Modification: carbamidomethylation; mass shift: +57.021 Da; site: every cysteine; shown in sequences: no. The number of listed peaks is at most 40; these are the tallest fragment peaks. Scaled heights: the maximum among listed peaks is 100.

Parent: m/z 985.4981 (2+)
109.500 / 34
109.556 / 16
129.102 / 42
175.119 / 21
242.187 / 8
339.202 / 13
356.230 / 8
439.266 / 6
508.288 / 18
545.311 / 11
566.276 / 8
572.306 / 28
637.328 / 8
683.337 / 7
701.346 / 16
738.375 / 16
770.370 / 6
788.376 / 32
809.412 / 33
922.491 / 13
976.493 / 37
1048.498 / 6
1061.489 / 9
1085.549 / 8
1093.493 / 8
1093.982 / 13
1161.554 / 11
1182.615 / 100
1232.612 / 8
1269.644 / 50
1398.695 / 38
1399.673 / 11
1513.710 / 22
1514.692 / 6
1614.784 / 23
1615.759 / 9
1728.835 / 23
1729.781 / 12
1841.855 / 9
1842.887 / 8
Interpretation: KLNTDESPYIATEYGIR - high
Mods: none
Elemental formula: C87H136N22O30
Precursor error: +1.2 ppm
Explained intensity: 74%
Bond coverage: 14 of 16
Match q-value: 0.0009
Peptide ends: one end was not made by the enzyme
Fragment ions:
1182.615  y10
1269.644  y11
1398.695  y12
976.493  p-H2O++
809.412  y7
788.376  b7
572.306  b5
1614.784  y14
1728.835  y15
1513.710  y13
175.119  y1
508.288  y4
738.375  y6
701.346  b6
922.491  y8
339.202  b3-NH3
1841.855  y16
356.230  b3
242.187  b2
637.328  y5
1232.612  b11
1085.549  y9
683.337  b6-H2O
770.370  b7-H2O
439.266  b4-H2O
1048.498  b9

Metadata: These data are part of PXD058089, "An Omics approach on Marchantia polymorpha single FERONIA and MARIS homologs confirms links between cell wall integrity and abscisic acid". The material is from Marchantia polymorpha. Recorded for this sample: run type: fraction series; material: thallus with rhizoids; pooled conditions: Tak-1, Tak-2, Mpfer-1, Mpmri-1; extract: strong cation exchange fractionation; fraction: SCX fraction 7. Protease: trypsin. The peptide ions were fragmented by HCD; the mass spectrometer was Q Exactive Plus.